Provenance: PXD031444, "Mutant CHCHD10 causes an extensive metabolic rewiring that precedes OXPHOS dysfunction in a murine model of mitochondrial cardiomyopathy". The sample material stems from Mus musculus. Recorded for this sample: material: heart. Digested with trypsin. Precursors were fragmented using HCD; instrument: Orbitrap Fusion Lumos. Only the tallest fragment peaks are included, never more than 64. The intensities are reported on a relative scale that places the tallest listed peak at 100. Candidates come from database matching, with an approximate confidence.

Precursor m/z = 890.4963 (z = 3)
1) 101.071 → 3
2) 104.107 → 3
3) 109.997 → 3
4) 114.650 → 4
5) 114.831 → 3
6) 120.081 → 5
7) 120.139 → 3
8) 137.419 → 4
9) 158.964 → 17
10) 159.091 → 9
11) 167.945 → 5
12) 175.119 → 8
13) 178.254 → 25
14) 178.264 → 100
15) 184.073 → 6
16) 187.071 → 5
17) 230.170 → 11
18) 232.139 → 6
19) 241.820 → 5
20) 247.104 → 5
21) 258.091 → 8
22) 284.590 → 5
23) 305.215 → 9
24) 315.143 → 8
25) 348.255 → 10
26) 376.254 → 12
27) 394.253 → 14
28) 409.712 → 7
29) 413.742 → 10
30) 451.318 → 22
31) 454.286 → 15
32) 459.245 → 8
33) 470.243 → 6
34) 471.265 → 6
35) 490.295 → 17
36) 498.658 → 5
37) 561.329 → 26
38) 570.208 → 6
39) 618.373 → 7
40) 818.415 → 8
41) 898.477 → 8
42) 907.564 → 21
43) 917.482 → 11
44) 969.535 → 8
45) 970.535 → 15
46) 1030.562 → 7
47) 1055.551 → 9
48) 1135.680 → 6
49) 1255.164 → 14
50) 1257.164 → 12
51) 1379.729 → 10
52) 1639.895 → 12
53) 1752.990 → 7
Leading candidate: (tmtpro)-ANAPC(cam)VIFIDELDSVGGK(tmtpro)R - 0.99
Molecular formula: C105[13C]14H195N27[15N]4O35S
Mass error: +6.3 ppm
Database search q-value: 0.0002
Protein match: ATP-dependent zinc metalloprotease YME1L1 (Yme1l1, O88967)
Position in protein: 371-389
Protein's organism: Mus musculus
Annotation:
mz,ion
120.081,immonium F
175.119,y1
305.215,intact tag
348.255,a1
376.254,b1
454.286,y6^2
470.243,int(PC(cam)VI)
490.295,b2
561.329,b3
818.415,b5
907.564,y6
917.482,b6
1030.562,b7
1135.680,y8
1639.895,y12
1752.990,y13